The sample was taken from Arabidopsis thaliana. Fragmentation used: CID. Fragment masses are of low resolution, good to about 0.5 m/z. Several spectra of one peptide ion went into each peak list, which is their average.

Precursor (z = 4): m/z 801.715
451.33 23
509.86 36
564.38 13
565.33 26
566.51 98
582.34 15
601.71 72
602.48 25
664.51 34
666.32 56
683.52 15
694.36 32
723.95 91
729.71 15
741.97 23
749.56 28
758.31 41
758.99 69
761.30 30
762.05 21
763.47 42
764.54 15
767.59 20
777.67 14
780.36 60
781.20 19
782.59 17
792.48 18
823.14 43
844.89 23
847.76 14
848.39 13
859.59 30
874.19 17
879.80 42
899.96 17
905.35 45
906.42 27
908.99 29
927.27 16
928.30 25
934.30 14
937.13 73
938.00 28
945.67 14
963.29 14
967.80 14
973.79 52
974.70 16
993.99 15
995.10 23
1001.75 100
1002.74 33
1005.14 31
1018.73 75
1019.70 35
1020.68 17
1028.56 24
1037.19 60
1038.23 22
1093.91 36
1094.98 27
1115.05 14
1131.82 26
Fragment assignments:
| m/z | ion |
|---|---|
| 451.33 | y1 |
| 564.38 | b3-H2O |
| 565.33 | y2 |
| 582.34 | b3 |
| 664.51 | y3 |
| 763.47 | y4 |
| 764.54 | y4 isotope |
| 780.36 | b12²⁺ |
| 792.48 | b5 |
| 823.14 | y12²⁺ |
| 859.59 | y5-NH3 |
| 879.80 | y13²⁺ |
| 908.99 | b14²⁺ |
| 937.13 | y14²⁺ |
| 973.79 | b15²⁺ |
| 1001.75 | y15²⁺ |
| 1018.73 | b7 |
| 1019.70 | b7 isotope |
| 1037.19 | y16²⁺ |
| 1093.91 | y17²⁺ |
| 1131.82 | b8 |
Peptide call: [+304.2054]-GGYPLLIIAEDIEQEPLATLVVNK[+304.2054] (confidence 0.99)
PTMs: an iTRAQ 8-plex tag on the N-terminus and an iTRAQ 8-plex tag on K24
Intensity explained: 41%
From protein: Chaperonin 60 subunit beta 3, chloroplastic (CPN60B3, C0Z361)
Location: 293-316
Residues the ladder does not order: G1-Y3, P4-L5, E13-Q14, P16-L20